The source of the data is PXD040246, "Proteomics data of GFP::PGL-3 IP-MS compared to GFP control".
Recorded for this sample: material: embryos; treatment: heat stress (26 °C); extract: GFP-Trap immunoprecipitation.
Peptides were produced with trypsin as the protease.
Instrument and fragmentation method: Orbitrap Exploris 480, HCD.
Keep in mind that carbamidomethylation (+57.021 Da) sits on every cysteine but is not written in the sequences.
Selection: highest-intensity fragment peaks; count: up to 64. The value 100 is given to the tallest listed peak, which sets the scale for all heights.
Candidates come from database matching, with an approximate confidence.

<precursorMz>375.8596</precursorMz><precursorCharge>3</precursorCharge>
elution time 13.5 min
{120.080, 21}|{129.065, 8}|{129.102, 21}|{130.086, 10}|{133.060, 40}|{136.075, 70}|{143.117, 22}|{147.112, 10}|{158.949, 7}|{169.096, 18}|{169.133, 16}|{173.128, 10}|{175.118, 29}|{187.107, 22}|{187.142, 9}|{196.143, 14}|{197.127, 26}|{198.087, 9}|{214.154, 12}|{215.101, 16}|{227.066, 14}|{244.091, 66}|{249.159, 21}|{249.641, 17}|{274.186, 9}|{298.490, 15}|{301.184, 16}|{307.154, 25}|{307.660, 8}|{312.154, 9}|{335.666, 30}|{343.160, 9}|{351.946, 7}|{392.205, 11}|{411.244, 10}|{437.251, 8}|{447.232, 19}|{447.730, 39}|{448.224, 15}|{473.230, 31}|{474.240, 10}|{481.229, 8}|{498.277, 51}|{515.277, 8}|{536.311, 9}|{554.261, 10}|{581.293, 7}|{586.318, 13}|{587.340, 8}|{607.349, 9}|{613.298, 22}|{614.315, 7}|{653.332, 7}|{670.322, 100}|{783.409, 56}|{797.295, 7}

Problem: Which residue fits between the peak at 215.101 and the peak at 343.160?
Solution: That is a gap of 128.059, so it matches glutamine (Q) (residue mass 128.059).

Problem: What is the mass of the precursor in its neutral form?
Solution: It comes to 1124.557 Da, via (m/z − 1.00728) × 3.

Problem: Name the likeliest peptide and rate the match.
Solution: {"VDQLGDSHVR": "firm, 99%"}

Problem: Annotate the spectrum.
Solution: 175.12 -> y1, 274.19 -> y2, 411.24 -> y3, 498.28 -> y4, 249.64 -> y4++, 613.30 -> y5, 307.15 -> y5++, 670.32 -> y6, 335.67 -> y6++, 783.41 -> y7, 392.21 -> y7++, 215.10 -> b2, 343.16 -> b3, 447.23 -> y8-H2O++, 187.11 -> a2, 244.09 -> int DQ